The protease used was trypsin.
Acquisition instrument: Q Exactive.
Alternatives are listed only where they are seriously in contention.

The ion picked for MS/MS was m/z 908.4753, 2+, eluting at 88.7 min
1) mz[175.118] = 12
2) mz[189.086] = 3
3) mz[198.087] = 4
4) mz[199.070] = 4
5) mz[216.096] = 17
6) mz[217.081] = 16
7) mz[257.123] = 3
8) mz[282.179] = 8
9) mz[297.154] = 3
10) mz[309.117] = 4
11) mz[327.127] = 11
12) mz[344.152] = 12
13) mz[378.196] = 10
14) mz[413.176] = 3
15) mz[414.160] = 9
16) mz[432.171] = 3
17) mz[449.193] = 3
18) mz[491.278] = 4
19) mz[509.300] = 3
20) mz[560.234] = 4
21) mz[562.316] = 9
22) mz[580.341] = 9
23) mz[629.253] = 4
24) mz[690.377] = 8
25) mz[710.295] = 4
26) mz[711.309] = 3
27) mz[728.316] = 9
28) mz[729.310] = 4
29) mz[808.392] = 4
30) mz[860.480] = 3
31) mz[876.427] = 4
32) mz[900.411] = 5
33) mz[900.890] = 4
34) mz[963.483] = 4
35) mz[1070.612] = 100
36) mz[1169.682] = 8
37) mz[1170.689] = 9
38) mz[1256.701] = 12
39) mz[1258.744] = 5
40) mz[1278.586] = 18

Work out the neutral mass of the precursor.
1814.936 Da, which is the difference m/z − 1.00728 multiplied by 2.

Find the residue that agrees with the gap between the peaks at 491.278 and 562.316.
The gap comes to 71.038. The residue that fits is alanine (A), residue mass 71.037.

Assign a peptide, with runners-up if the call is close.
SESQQSVPLAVQAISGSK - confident, 99%

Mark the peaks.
[(378.196, "y4"), (491.278, "y5"), (562.316, "y6"), (690.377, "y7"), (860.480, "y9"), (1070.612, "y11"), (1169.682, "y12"), (217.081, "b2"), (432.171, "b4"), (560.234, "b5"), (199.070, "b2-H2O"), (414.160, "b4-H2O"), (629.253, "b6-H2O"), (728.316, "b7-H2O"), (189.086, "a2"), (198.087, "int. SQ-H2O"), (216.096, "int. SQ"), (257.123, "int. QQ"), (282.179, "int. PLA"), (344.152, "int. SQQ"), (580.341, "int. PLAVQA"), (1170.689, "y12 isotope")]

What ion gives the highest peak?
That's y11 at m/z 1070.612, in other words the last 11 residues (PLAVQAISGSK), charge 1+.

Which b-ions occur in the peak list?
b2, b4 and b5.

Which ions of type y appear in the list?
y4, y5, y6, y7, y9, y11 and y12.

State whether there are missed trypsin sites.
There are none.